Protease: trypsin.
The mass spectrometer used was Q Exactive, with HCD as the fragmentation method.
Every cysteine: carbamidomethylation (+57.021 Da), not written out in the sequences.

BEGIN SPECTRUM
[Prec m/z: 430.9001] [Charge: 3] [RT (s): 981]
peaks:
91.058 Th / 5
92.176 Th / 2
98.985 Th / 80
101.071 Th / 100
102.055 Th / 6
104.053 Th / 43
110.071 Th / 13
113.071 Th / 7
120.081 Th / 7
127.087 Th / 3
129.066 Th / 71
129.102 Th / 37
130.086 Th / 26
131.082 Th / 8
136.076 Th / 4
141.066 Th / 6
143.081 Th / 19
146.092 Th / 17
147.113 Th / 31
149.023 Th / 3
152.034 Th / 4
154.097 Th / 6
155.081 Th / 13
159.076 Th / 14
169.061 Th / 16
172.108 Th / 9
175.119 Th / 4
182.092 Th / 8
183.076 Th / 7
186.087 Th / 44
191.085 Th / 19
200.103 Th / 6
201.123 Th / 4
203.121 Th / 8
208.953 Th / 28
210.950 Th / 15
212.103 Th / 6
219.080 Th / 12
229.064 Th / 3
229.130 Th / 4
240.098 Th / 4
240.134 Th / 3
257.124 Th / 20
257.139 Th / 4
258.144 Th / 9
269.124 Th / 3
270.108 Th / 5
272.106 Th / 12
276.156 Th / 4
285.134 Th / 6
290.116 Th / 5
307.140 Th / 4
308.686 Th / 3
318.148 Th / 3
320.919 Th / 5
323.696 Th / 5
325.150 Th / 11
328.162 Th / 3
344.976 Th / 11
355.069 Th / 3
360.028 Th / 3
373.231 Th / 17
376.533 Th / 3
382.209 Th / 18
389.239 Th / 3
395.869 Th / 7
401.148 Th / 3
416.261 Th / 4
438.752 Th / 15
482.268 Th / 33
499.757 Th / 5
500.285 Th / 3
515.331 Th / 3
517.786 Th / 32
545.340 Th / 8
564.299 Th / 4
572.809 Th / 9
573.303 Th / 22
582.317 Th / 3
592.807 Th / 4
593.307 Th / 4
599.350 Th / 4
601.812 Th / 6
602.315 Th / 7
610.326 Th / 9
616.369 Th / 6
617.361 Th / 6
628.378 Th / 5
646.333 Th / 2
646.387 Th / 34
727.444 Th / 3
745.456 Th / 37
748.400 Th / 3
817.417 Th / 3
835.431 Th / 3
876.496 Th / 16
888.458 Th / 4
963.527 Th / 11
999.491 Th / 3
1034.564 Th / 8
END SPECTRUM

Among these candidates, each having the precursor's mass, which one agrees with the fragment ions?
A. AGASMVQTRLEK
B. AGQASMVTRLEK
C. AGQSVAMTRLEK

B
Count the b and y ions that match: 9 for A, 18 for B and 11 for C.

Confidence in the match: 99%
What each peak is:
* 147.113 = y1
* 276.156 = y2
* 389.239 = y3
* 545.340 = y4
* 646.387 = y5
* 323.696 = y5²⁺
* 745.456 = y6
* 373.231 = y6²⁺
* 876.496 = y7
* 438.752 = y7²⁺
* 963.527 = y8
* 482.268 = y8²⁺
* 1034.564 = y9
* 517.786 = y9²⁺
* 610.326 = y11²⁺
* 129.066 = b2
* 257.124 = b3
* 328.162 = b4
* 129.102 = y1-H2O
* 130.086 = y1-NH3
* 258.144 = y2-H2O
* 628.378 = y5-H2O
* 727.444 = y6-H2O
* 572.809 = y10-H2O²⁺
* 573.303 = y10-NH3²⁺
* 601.812 = y11-NH3²⁺
* 240.098 = b3-NH3
* 499.757 = b10-NH3²⁺
* 101.071 = a2
* 229.130 = a3
* 131.082 = internal-AS-CO
* 141.066 = internal-AS-H2O
* 159.076 = internal-AS
* 172.108 = internal-QA-CO
* 186.087 = internal-GQ
* 191.085 = internal-SM-CO
* 200.103 = internal-QA
* 201.123 = internal-VT
* 219.080 = internal-SM
* 272.106 = internal-ASM-H2O
* 290.116 = internal-ASM
* 318.148 = internal-SMV
* 500.285 = internal-TRLE
* 102.055 = imm. E
* 104.053 = imm. M
* 602.315 = y11-NH3²⁺ 13C